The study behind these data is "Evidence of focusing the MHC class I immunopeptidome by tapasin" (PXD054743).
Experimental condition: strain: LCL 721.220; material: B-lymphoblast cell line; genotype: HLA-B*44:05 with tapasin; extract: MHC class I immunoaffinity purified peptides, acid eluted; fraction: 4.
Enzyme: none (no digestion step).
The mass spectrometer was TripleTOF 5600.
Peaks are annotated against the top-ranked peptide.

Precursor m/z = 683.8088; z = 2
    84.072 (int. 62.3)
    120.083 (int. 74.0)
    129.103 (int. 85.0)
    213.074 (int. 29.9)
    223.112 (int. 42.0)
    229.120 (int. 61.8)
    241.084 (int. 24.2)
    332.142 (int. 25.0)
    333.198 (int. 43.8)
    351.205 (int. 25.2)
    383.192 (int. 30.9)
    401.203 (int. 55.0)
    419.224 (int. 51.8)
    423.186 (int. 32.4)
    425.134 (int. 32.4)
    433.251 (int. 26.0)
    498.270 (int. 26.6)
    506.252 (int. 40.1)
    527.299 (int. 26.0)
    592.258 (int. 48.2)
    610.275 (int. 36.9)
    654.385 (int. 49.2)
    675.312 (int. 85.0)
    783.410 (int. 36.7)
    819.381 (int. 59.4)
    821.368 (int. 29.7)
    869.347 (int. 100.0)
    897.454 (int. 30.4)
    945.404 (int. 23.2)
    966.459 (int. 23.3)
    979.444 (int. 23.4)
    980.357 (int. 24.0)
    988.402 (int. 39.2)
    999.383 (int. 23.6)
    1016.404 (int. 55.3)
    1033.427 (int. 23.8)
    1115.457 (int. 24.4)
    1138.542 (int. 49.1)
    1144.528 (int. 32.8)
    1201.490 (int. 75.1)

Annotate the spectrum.
  223.11 y2+ +GF
  351.21 y3+ +K
  498.27 y4+ +F
  654.39 y5+ +R
  783.41 y6+ +E
  897.45 y7+ +N
  506.25 y8++ +N
  241.08 b2+ +[Gln->pyro-Glu]-QE
  869.35 b7+
  1016.40 b8+ +F
  999.38 b8-NH3+
  592.26 b10-H2O++
  120.08 imm F

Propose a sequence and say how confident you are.
[Gln->pyro-Glu]-QEDNNERFKGF
Conf.: 0.99

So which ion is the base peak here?
m/z 869.347, ion b7+, the first 7 residues (QEDNNER), charge 1+.

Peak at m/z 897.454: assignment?
The signal at m/z 897.454 is annotated y7+: the last 7 residues (NERFKGF), charge 1+.

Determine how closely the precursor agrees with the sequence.
Calculation gives m/z 683.8047, hence an error of +5.9 ppm.